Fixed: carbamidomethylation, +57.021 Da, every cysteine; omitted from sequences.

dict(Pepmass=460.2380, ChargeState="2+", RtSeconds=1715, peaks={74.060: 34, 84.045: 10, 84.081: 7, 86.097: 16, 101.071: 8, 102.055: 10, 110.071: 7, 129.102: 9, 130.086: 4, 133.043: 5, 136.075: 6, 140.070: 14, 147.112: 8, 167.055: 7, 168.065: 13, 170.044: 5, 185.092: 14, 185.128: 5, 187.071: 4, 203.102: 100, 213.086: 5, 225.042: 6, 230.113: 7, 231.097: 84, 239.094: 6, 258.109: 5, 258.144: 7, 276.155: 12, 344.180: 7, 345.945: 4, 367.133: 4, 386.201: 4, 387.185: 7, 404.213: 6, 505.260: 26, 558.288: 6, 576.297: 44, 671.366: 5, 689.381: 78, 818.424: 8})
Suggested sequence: TELATQEK - almost certain, 99%
Theoretical neutral mass: 918.4658 Da
Backbone bonds with an ion: 7 of 7
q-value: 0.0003
Source protein: Plectin (PLEC, Q15149)
Position in protein: 2557-2564
Protein's organism: Homo sapiens
Order not fixed by the main ion series: none
Fragment assignments: 203.102 is a2; 231.097 is b2; 689.381 is y6; 576.297 is y5; 74.060 is a1; 505.260 is y4; 86.097 is imm L/I; 276.155 is y2; 84.045 is imm E-H2O; 102.055 is imm E; 129.102 is y1-H2O; 147.112 is y1; 818.424 is y7; 101.071 is imm Q; 344.180 is b3; 258.144 is y2-H2O; 387.185 is y3-NH3; 230.113 is TQ internal; 84.081 is imm K-NH3; 558.288 is y5-H2O; 404.213 is y3; 185.128 is LA internal; 213.086 is b2-H2O; 671.366 is y6-H2O; 258.109 is QE internal; 386.201 is y3-H2O; 130.086 is y1-NH3

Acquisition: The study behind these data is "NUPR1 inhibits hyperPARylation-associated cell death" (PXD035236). The sample was sourced from Homo sapiens. Sample details: strain: MiaPaCa-2; material: cell lysate immunoprecipitate; genotype: Flag-NUPR1 overexpression; treatment: control (complete DMEM); time: 24 h; extract: anti-Flag immunoprecipitation. The peptides result from digestion with trypsin. Fragmentation: HCD; instrument: Q Exactive Plus.